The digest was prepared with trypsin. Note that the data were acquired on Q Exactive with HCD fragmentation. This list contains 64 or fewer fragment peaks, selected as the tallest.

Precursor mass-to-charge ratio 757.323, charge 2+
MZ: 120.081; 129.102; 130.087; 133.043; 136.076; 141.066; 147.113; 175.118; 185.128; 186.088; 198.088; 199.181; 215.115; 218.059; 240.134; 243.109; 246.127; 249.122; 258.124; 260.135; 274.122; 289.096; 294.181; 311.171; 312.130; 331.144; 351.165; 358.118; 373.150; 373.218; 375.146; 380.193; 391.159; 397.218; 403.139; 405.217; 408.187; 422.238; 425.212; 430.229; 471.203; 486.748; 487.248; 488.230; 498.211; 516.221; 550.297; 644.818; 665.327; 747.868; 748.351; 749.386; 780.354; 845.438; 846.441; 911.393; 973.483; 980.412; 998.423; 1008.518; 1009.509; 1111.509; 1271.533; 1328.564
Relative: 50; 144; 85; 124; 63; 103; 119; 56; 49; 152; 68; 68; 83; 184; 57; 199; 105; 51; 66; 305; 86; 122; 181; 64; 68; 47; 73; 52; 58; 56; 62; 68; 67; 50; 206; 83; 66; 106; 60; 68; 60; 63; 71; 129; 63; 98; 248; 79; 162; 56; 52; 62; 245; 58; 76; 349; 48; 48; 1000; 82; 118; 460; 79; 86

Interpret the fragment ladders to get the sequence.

Given a precursor m/z of 757.323 and a charge of 2+, the neutral mass equals 1512.631 Da.

From a start of water plus a proton (19.018), the y ions read from the C-terminal end:
y1 147.113: +128.095 = K
y2 294.181: +147.068 = F
y3 422.238: +128.057 = Q
y? 550.297: +128.059 = a gap (could be Q, or A + G, in either order)
y? 665.327: +115.030 = D
y? 780.354: +115.027 = D
y? 911.393: +131.039 = M
y? 998.423: +87.030 = S
y? 1111.509: +113.086 = L/I
y? 1271.533: +160.024 = C(+57.02)
y? 1328.564: +57.031 = G
Last y -> MH+ (whole peptide): 185.07 = a gap (could be A + N, or G + Q, in either order)

We read the b series from the N-terminus, starting from a proton (1.007):
b? 186.088: +185.081 = a gap (could be A + N, or G + Q, in either order)
b? 243.109: +57.021 = G
b? 403.139: +160.030 = C(+57.02)
b? 516.221: +113.082 = L/I

Combined: (185.081 Da)GC[Carbamidomethyl]LSMDD(128.059 Da)QFK. These steps give only the mass of each gap. Each L may be isoleucine.

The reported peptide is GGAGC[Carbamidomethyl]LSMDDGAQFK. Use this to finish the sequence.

Gap 185.081 -> GGA (185.080)
Gap 128.059 -> GA (128.059)
The peptide's calculated mass is 1512.634 Da.

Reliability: 0.99
Annotation: 120.08 = immonium F | 129.10 = y1-H2O | 130.09 = y1-NH3 | 133.04 = immonium C(cam) | 147.11 = y1 | 186.09 = b3 | 215.12 = a4 | 218.06 = internal GC[Carbamidomethyl] | 243.11 = b4 | 246.13 = internal C[Carbamidomethyl]L-CO | 274.12 = internal C[Carbamidomethyl]L | 289.10 = internal AGC[Carbamidomethyl] | 294.18 = y2 | 331.14 = internal GC[Carbamidomethyl]L | 375.15 = a5 | 403.14 = b5 | 405.22 = y3-NH3 | 422.24 = y3 | 488.23 = a6 | 498.21 = b6-H2O | 516.22 = b6 | 550.30 = y5 | 665.33 = y6 | 780.35 = y7 | 911.39 = y8 | 980.41 = y9-H2O | 998.42 = y9 | 1111.51 = y10 | 1271.53 = y11 | 1328.56 = y12